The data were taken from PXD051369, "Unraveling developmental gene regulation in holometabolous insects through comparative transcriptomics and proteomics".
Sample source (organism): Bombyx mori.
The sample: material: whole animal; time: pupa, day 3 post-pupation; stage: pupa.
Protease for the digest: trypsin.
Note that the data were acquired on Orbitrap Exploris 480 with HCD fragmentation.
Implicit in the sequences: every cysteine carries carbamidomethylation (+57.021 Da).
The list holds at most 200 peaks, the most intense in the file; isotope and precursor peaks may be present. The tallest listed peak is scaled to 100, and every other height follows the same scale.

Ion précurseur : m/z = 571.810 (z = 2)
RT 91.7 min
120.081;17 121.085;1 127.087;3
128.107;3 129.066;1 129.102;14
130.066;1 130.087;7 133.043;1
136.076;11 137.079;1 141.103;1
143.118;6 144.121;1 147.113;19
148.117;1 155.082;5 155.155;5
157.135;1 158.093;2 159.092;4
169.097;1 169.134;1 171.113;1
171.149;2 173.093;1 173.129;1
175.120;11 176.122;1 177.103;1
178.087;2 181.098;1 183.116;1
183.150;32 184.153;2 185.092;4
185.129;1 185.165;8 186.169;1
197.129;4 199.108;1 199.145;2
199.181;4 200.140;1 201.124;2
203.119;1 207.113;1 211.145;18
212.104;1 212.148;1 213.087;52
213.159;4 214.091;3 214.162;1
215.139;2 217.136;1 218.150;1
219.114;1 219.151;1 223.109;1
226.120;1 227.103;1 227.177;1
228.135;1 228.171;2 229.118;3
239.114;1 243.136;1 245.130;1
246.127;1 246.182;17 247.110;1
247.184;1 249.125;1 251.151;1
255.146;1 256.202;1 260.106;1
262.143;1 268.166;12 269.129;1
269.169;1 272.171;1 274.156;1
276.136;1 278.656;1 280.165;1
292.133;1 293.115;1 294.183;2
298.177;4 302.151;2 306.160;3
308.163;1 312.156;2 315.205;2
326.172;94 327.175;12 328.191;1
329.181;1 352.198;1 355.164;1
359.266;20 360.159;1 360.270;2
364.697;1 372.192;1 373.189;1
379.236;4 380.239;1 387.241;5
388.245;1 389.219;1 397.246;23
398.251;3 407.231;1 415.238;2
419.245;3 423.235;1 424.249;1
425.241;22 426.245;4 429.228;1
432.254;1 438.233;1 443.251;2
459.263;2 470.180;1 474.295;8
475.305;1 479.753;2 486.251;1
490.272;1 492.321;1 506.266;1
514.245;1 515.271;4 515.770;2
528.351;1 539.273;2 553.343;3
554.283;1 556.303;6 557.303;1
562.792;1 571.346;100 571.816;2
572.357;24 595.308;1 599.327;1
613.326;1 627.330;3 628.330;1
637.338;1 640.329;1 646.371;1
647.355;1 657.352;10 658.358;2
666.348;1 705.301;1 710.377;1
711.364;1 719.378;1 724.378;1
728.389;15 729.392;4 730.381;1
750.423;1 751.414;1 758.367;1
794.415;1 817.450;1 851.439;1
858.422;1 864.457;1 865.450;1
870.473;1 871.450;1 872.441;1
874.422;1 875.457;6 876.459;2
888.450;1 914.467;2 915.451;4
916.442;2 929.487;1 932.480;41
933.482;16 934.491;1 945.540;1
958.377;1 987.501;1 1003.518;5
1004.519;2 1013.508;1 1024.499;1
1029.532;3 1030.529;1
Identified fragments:
175.120: y1 +R
306.160: y2 +M
419.245: y3 +L
556.303: y4 +H
657.352: y5 +T
329.181: y5(2+)
728.389: y6 +A
364.697: y6(2+)
875.457: y7 +F
438.233: y7(2+)
932.480: y8 +G
1003.518: y9 +A
211.145: b2 +[Delta:H(2)C(2)]-IA
268.166: b3 +G
415.238: b4 +F
724.378: b7 +ATH
158.093: y1-17
539.273: y4-17
640.329: y5-17
710.377: y6-18
711.364: y6-17
429.228: y7-18(2+)
914.467: y8-18
915.451: y8-17
183.150: a2
387.241: a4
571.816: precursor(2+)
276.136: internal-AGF
352.198: internal-THL
423.235: internal-ATHL
120.081: immonium F
121.085: immonium F isotope
176.122: y1 isotope
184.153: a2 isotope
212.148: b2 isotope
269.169: b3 isotope
388.245: a4 isotope
557.303: y4 isotope
658.358: y5 isotope
729.392: y6 isotope
876.459: y7 isotope
933.482: y8 isotope
934.491: y8 2nd isotope
1004.519: y9 isotope
Candidates, best first: {"[Delta:H(2)C(2)]-IAGFATHLMR": "60%"}
Neutral mass: 1141.605 Da